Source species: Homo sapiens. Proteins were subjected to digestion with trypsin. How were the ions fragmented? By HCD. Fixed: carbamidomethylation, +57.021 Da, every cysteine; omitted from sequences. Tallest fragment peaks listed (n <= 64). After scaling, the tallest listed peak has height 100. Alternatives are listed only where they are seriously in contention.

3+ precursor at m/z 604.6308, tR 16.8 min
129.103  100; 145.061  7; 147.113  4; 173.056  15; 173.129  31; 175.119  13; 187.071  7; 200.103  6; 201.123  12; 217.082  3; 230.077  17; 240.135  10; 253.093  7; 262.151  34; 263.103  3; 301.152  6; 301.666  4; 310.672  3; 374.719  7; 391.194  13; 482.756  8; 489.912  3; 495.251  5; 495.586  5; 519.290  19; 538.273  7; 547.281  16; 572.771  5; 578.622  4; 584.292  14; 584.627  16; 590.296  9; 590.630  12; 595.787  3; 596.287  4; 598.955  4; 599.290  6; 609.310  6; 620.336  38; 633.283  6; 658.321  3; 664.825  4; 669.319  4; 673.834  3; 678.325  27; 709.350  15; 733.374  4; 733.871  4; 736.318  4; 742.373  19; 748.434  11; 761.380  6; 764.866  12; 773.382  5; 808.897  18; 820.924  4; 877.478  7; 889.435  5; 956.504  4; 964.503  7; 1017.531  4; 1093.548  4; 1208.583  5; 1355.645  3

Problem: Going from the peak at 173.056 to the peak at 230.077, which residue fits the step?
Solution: Gap 57.021: glycine (G), residue mass 57.021.

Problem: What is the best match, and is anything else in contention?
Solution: (+43.01)-EGVKFDESEKTKESR
Probability: 99%

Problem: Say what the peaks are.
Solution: 175.119 [y1], 262.151 [y2], 391.194 [y3], 519.290 [y4], 620.336 [y5], 310.672 [y5^2+], 748.434 [y6], 374.719 [y6^2+], 877.478 [y7], 964.503 [y8], 482.756 [y8^2+], 1093.548 [y9], 547.281 [y9^2+], 1208.583 [y10], 1355.645 [y11], 678.325 [y11^2+], 742.373 [y12^2+], 495.251 [y12^3+], 173.056 [b1], 230.077 [b2], 301.666 [y5-18^2+], 538.273 [y9-18^2+], 595.787 [y10-18^2+], 669.319 [y11-18^2+], 733.374 [y12-18^2+], 145.061 [a1], 301.152 [a3], 598.955 [precursor-17^3+], 217.082 [int(ES)], 263.103 [int(FD)], 495.586 [y12^3+ isotope], 596.287 [y10-18^2+ isotope], 599.290 [precursor-17^3+ isotope], 733.871 [y12-18^2+ isotope]